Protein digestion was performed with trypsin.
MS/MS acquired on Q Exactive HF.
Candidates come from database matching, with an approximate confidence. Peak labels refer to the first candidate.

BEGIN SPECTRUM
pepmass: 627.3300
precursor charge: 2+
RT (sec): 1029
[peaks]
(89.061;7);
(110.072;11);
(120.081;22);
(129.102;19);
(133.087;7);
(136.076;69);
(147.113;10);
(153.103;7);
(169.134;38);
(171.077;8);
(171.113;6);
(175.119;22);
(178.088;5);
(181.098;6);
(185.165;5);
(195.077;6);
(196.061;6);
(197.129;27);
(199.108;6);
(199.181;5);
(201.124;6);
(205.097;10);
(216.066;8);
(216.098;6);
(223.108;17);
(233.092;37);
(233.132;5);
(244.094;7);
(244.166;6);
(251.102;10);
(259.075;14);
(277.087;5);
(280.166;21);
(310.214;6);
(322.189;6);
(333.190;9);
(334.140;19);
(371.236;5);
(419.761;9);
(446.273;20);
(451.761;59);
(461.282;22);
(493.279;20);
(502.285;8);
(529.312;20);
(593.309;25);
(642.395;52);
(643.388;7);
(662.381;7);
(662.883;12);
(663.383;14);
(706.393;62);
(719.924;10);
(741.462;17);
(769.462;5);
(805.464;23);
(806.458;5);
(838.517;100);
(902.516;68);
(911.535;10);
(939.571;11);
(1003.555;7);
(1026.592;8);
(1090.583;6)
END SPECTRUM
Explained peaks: 136.08 -> immonium Y | 169.13 -> int PV-CO | 171.11 -> int TP-CO | 175.12 -> y1 | 181.10 -> int TP-H2O | 197.13 -> int PV | 199.11 -> int TP | 201.12 -> int LS | 223.11 -> a2 | 233.09 -> b2-H2O | 251.10 -> b2 | 310.21 -> int PVL | 333.19 -> y3 | 334.14 -> b3-H2O | 419.76 -> y8-CH4SO(2+) | 446.27 -> y4 | 451.76 -> y8(2+) | 493.28 -> y9-H2O(2+) | 502.29 -> y9(2+) | 529.31 -> y5-CH4SO | 593.31 -> y5 | 642.40 -> y6-CH4SO | 706.39 -> y6 | 741.46 -> y7-CH4SO | 805.46 -> y7 | 838.52 -> y8-CH4SO | 902.52 -> y8 | 1003.56 -> y9 | 1026.59 -> y10-CH4SO
Putative peptide: YSTPVLM[Oxidation]LSAR
Certainty: confident, 99%
Modifications: oxidation on M7
Calculated mass: 1252.6486 Da
Order not fixed by the main ion series: Y1-S2, S9-A10